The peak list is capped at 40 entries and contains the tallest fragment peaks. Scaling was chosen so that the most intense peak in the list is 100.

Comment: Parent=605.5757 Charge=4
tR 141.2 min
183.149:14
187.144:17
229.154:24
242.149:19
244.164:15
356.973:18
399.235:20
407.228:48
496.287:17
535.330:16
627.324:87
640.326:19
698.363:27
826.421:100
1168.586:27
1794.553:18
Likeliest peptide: RLEPMAQLAIQFGNDSIKPYK
ID confidence: good, 90%
Formula: C109H175N29O31S; Monoisotopic mass: 2418.2730 Da; Mass error: +0.3 ppm; Explained intensity: 78%; Bond coverage: 8 of 20; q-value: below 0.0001; From protein: NADPH-dependent 1-acyldihydroxyacetone phosphate reductase (AYR1, P40471); Protein's organism: Saccharomyces cerevisiae; Measured neutral mass: 2418.274 Da; Order not shown by the fragments: R1-E3, L8-Q11, F12-I17, P19-K21
Matched peaks: b7 (826.421), b5 (627.324), y3 (407.228), y10 (1168.586), b6 (698.363), b3 (399.235), internal QL (242.149), y11-NH3^2 (640.326), b4 (496.287), y4 (535.330)

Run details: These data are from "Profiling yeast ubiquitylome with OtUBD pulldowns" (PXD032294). Organism: Saccharomyces cerevisiae. The sample: material: whole cell lysate, affinity pulldown eluate; medium: YPD; time: mid-exponential phase. Digestion: trypsin. Instrument used: Q Exactive.